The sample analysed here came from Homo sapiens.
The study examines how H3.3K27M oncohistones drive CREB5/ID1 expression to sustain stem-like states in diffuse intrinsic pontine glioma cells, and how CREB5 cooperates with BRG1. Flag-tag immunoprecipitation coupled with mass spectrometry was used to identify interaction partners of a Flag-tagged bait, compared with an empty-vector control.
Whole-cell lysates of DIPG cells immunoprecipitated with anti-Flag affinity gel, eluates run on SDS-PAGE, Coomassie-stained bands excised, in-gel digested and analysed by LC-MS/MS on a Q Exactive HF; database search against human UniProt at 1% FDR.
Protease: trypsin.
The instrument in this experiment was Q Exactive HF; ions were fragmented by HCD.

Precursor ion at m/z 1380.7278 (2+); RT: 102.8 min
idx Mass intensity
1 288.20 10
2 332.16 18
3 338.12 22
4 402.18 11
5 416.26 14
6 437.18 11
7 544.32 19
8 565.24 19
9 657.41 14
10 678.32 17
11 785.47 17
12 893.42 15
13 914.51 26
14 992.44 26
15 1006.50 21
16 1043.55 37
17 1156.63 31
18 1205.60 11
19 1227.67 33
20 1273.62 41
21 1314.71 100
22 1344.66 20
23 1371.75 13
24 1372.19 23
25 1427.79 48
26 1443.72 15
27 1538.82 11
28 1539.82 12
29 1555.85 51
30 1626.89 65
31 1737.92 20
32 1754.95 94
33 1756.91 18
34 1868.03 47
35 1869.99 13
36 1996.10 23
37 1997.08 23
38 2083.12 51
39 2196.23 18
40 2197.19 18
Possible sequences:
1. YC(+71.04)VQLSQIQAQISALEEQLQQIR (secure, 99%)
Modified residues: propionamide on C2
Calculated monoisotopic mass: 2759.4276 Da
Precursor error: +4.9 ppm
Matched intensity: 79%
Bond coverage: 20 of 22
Protein: Keratin, type I cytoskeletal 10 (KRT10, P13645)
Residues: 400-422
Taxon: Homo sapiens
Precursor neutral mass: 2759.441 Da
Order taken from the database: Y1-C2, I22-R23
Annotated peaks: 288.20 is y2 | 416.26 is y3 | 544.32 is y4 | 657.41 is y5 | 785.47 is y6 | 914.51 is y7 | 1043.55 is y8 | 1156.63 is y9 | 1227.67 is y10 | 1314.71 is y11 | 1427.79 is y12 | 1555.85 is y13 | 1626.89 is y14 | 1754.95 is y15 | 1868.03 is y16 | 1996.10 is y17 | 2083.12 is y18 | 2196.23 is y19 | 338.12 is b2 | 437.18 is b3 | 565.24 is b4 | 678.32 is b5 | 893.42 is b7 | 1006.50 is b8 | 1205.60 is b10 | 1538.82 is y13-NH3 | 1737.92 is y15-NH3 | 402.18 is internal-C(+71.04)VQ | 1539.82 is y13-NH3 M+1